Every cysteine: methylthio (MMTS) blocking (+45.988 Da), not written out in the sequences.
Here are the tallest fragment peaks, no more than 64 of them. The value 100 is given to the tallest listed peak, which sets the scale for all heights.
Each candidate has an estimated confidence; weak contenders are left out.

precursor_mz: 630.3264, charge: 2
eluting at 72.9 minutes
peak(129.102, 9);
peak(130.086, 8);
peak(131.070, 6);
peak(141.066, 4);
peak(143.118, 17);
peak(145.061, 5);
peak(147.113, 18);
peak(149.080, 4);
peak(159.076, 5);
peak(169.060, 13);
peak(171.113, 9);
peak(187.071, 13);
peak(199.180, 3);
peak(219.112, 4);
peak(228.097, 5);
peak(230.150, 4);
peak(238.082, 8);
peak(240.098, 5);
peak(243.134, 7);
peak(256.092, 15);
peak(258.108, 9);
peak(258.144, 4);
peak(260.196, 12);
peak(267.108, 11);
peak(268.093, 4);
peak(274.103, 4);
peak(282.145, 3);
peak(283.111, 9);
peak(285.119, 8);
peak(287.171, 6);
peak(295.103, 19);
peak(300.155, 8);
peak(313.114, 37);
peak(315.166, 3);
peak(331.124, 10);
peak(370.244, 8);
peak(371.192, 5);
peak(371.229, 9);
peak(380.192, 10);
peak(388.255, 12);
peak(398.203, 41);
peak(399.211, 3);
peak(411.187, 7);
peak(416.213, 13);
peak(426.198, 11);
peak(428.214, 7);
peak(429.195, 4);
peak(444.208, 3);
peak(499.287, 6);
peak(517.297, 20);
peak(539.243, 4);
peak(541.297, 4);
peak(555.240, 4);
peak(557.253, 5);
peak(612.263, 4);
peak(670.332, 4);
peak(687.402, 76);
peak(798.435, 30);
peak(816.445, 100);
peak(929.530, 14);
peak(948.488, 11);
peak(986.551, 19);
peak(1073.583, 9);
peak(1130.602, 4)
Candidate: EGSGIEGLEQLK
ID confidence: very high, 99%
Chemical formula: C53H90N14O21; Calculated mass: 1258.6405 Da; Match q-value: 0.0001; Order not shown by the fragments: G7-L8
Peak assignments:
y1-H2O: 129.102
y1-NH3: 130.086
int. GI-CO: 143.118
int. GS: 145.061
y1: 147.113
a2: 159.076
b2-H2O: 169.060
int. GI: 171.113
b2: 187.071
int. EQ-H2O: 240.098
int. IE: 243.134
b3-H2O: 256.092
int. EQ: 258.108
int. SGI: 258.144
y2: 260.196
b3: 274.103
int. GIE-H2O: 282.145
int. GIE: 300.155
b4-H2O: 313.114
int. GSGI: 315.166
b4: 331.124
y3-H2O: 370.244
int. LEQ: 371.192
y3-NH3: 371.229
y3: 388.255
a5: 416.213
b5-H2O: 426.198
int. GLEQ: 428.214
int. EGLE: 429.195
b5: 444.208
y4-H2O: 499.287
y4: 517.297
b6-H2O: 555.240
b7-H2O: 612.263
y6: 687.402
y7-H2O: 798.435
y7: 816.445
y8: 929.530
y9: 986.551
y10: 1073.583
y11: 1130.602

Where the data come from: The sample was prepared from Marchantia polymorpha. The digesting enzyme was trypsin. Spectra were recorded on Orbitrap Exploris 480 using HCD fragmentation.